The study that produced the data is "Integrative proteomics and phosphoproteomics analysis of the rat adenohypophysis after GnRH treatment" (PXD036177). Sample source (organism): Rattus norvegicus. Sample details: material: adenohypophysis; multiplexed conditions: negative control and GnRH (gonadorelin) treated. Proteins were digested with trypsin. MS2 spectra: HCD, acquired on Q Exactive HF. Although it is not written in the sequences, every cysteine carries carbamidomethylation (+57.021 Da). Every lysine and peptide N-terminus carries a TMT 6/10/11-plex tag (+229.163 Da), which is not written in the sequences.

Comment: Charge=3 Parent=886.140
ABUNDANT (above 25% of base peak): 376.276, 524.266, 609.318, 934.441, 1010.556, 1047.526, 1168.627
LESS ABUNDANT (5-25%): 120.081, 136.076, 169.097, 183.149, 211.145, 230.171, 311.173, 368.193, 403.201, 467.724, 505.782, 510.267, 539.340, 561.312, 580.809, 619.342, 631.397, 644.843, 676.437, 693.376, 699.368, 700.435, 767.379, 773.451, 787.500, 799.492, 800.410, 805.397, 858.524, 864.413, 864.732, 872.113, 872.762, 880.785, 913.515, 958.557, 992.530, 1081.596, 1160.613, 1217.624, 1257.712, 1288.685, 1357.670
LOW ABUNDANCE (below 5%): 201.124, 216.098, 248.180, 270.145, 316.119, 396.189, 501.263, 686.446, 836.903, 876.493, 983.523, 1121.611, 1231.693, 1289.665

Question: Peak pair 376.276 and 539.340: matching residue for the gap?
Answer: Spacing 163.064 -> tyrosine (Y), residue mass 163.063.

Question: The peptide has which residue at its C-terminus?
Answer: K, that is, lysine.

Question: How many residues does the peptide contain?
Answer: Its length is 20 residues.

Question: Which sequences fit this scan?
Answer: ELM(ox)GEEILGASLSAPLTCYK
Reliability: secure, 99%

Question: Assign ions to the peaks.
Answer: 136.076 = imm(Y), 169.097 = internal-AP, 183.149 = internal-PL-CO, 201.124 = internal-SL, 211.145 = internal-PL, 216.098 = internal-GAS, 230.171 = intact tag, 376.276 = y1, 505.782 = y6²⁺, 539.340 = y2, 619.342 = b3, 699.368 = y3, 800.410 = y4, 805.397 = b5, 913.515 = y5, 934.441 = b6, 983.523 = b7-CH4SO, 992.530 = y6-H2O, 1010.556 = y6, 1047.526 = b7, 1081.596 = y7, 1160.613 = b8, 1168.627 = y8, 1217.624 = b9, 1288.685 = b10, 1357.670 = b11-H2O

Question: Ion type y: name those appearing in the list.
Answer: y1, y2, y3, y4, y5, y6, y7 and y8.